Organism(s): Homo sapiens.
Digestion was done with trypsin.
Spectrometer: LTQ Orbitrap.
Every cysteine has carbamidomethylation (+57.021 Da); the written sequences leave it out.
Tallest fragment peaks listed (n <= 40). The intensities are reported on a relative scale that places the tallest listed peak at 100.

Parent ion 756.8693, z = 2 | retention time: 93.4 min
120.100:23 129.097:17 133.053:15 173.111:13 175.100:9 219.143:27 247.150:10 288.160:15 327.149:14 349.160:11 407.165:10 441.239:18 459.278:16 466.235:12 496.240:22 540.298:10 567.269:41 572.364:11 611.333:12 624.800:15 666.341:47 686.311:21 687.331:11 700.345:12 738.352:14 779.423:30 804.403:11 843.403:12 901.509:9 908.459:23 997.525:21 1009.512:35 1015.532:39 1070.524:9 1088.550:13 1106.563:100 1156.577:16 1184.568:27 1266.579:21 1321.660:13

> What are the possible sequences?
FVCPTEIVAFSDK - confident

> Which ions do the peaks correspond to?
| m/z | ion |
|---|---|
| 407.165 | b3 |
| 496.240 | y4 |
| 540.298 | int. PTEIV |
| 567.269 | y5 |
| 611.333 | int. PTEIVA |
| 624.800 | y11-H2O 2+ |
| 666.341 | y6 |
| 779.423 | y7 |
| 908.459 | y8 |
| 1009.512 | y9 |
| 1088.550 | y10-H2O |
| 1106.563 | y10 |
| 1266.579 | y11 |

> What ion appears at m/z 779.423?
The signal at m/z 779.423 is annotated y7: the last 7 residues (IVAFSDK), charge 1+.

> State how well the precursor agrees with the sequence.
The calculated m/z equals 756.8738; accordingly, the error equals -5.9 ppm.